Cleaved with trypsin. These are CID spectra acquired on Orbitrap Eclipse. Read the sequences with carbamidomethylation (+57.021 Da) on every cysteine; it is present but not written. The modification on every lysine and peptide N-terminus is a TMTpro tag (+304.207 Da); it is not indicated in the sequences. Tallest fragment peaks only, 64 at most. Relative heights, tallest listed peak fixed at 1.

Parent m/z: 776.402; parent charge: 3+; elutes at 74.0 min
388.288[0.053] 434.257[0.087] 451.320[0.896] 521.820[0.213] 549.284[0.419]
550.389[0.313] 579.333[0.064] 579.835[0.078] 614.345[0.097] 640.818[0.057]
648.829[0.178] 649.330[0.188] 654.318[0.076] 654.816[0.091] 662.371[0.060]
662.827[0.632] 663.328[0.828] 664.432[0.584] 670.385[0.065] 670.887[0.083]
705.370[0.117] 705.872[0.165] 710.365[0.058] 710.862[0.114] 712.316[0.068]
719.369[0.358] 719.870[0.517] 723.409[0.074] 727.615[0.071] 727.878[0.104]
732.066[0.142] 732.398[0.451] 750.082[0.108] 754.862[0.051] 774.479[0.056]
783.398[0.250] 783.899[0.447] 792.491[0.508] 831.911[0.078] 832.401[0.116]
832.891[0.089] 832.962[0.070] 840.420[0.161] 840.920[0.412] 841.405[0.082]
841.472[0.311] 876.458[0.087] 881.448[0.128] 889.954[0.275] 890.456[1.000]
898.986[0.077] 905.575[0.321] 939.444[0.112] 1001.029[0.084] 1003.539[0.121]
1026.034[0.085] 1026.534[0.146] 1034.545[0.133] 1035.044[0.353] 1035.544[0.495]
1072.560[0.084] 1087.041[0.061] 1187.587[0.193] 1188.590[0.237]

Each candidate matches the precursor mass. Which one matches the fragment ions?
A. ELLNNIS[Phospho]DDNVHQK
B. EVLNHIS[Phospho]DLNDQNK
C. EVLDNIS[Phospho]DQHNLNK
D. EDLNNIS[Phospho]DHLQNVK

EDLNNIS[Phospho]DHLQNVK, candidate D. Ion matches (b and y): 3 for A, 3 for B, 4 for C and 15 for D.

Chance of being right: 99%
Peak annotations: 434.257 -> b1; 451.320 -> y1; 521.820 -> y6++; 549.284 -> b2; 550.389 -> y2; 579.333 -> y7++; 579.835 -> y7++ iso1; 654.318 -> y8-NH3++; 654.816 -> y8-NH3++ iso1; 662.371 -> b3; 662.827 -> y8++; 663.328 -> y8++ iso1; 664.432 -> y3; 670.385 -> y9-H3PO4++; 670.887 -> y9-H3PO4++ iso1; 710.365 -> y9-H2O++; 710.862 -> y9-NH3++; 719.369 -> y9++; 719.870 -> y9++ iso1; 774.479 -> y4-H2O; 783.398 -> b11-H3PO4++; 783.899 -> b11-H3PO4++ iso1; 792.491 -> y4; 840.420 -> b12-H3PO4++; 881.448 -> y12-NH3++; 889.954 -> y12++; 890.456 -> b5; 905.575 -> y5; 1003.539 -> b6; 1072.560 -> b7-H3PO4; 1187.587 -> b8-H3PO4; 1188.590 -> b8-H3PO4 iso1